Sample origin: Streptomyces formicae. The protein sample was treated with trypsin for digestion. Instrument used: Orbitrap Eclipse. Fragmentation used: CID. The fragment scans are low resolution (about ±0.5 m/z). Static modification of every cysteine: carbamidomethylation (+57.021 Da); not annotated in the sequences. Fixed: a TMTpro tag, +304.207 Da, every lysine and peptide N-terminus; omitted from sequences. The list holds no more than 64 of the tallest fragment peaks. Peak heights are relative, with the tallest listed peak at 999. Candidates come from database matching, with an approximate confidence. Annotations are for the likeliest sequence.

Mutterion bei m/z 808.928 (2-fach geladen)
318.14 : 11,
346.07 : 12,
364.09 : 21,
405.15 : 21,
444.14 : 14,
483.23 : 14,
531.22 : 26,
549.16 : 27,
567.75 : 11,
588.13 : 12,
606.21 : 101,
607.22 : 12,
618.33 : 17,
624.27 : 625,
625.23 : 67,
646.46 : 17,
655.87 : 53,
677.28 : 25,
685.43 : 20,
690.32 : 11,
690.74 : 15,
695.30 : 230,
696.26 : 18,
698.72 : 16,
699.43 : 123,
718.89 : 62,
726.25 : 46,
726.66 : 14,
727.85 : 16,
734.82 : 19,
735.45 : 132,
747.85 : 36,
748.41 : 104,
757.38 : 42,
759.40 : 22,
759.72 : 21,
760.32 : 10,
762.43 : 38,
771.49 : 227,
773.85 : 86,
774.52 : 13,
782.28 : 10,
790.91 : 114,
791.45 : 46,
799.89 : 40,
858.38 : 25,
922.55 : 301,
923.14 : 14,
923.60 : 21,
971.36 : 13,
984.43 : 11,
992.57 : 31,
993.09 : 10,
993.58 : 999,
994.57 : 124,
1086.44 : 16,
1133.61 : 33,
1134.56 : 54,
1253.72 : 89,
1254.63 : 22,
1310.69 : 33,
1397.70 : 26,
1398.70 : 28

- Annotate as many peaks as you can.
  364.09 is y5+; 624.27 is y7+ +PY; 695.30 is y8+ +A; 858.38 is y9+ +Y; 759.40 is b4+; 922.55 is b5+ +Y; 993.58 is b6+ +A; 1253.72 is b8+ +PY; 1310.69 is b9+ +G; 1397.70 is b10+ +S; 606.21 is y7-H2O+; 677.28 is y8-H2O+; 799.89 is precursor-H2O++; 607.22 is y7-H2O+ iso1; 625.23 is y7+ iso1; 696.26 is y8+ iso1; 994.57 is b6+ iso1; 1254.63 is b8+ iso1; 1398.70 is b10+ iso1

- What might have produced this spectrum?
  #1 LLDLYAPYGSGSG, very high, 99%

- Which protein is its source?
  cAMP-binding proteins-catabolite gene activator and regulatory subunit of cAMP-dependent protein kinase (KY5_7547, A0A291QM98), residues 139 to 151.

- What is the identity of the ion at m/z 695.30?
  m/z 695.30, ion y8+, the last 8 residues (APYGSGSG), charge 1+.